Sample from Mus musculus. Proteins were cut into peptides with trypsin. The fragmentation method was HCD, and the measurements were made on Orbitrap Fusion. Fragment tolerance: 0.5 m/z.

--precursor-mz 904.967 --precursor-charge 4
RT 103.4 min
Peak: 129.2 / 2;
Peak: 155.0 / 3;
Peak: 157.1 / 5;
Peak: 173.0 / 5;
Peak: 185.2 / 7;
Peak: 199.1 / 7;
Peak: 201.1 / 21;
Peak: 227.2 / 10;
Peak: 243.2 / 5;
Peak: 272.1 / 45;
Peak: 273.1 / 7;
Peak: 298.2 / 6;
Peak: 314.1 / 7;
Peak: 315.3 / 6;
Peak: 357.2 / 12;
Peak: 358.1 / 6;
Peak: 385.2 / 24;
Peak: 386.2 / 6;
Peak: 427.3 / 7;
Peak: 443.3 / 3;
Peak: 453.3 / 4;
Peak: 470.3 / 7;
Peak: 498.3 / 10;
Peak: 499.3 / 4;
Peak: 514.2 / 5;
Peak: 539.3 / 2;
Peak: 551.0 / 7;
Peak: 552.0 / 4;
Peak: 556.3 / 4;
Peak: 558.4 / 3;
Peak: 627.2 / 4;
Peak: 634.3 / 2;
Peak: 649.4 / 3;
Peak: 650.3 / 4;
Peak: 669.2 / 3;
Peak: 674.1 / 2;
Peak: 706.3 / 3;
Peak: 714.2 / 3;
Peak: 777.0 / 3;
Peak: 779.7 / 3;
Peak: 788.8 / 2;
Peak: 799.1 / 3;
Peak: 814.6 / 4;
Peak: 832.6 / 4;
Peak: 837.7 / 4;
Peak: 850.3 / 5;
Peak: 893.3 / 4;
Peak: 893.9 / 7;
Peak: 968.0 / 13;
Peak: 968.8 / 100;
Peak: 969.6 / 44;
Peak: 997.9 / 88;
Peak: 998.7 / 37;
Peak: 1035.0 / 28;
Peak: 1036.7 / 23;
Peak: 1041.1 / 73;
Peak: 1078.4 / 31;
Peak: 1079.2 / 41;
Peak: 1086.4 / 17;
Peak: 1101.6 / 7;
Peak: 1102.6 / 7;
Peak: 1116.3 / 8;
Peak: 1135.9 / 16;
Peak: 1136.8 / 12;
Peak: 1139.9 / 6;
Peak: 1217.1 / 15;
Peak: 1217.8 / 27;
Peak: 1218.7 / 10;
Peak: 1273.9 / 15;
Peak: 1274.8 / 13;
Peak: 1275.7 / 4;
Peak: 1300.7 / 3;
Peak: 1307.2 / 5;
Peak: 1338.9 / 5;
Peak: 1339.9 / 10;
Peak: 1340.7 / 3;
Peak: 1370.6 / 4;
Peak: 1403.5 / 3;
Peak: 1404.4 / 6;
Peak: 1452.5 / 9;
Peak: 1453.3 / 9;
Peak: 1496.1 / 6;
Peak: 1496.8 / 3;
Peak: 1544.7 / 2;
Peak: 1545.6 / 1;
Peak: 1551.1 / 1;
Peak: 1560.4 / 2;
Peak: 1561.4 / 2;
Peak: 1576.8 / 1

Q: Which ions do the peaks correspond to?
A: y6 650.3, y12 1300.7, y17++ 968.0, y18++ +H 1036.7, y19++ +V 1086.4, y20++ +V 1135.9, y21++ +Y 1217.1, y22++ +L 1273.9, y25++ +PEM 1452.5, y25+++ 968.8, y26++ +S 1496.1, y26+++ 997.9, y28+++ +LE 1078.4, y29+++ +L 1116.3, b2 +AE 201.1, b3 +A 272.1, b4 +L 385.2, b5 +L 498.3, b6 +E 627.2, y1-H2O 129.2, y3-NH3 298.2, a2 173.0, a4 357.2, b4 M+1 386.2, b5 M+1 499.3

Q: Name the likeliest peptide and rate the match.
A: AEALLESPEMLYVVHPYVQFSLHDVVTFSPAK (99%)

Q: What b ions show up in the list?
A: b2, b3, b4, b5 and b6.

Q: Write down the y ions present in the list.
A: y6, y12, y17, y18, y19, y20, y21, y22, y25, y26, y28 and y29.

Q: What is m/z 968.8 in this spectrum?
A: That peak, m/z 968.8, is y25+++: the last 25 residues (PEMLYVVHPYVQFSLHDVVTFSPAK), charge 3+.

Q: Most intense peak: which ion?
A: The peak at m/z 968.8 is assigned to y25+++, which represents the last 25 residues (PEMLYVVHPYVQFSLHDVVTFSPAK), charge 3+.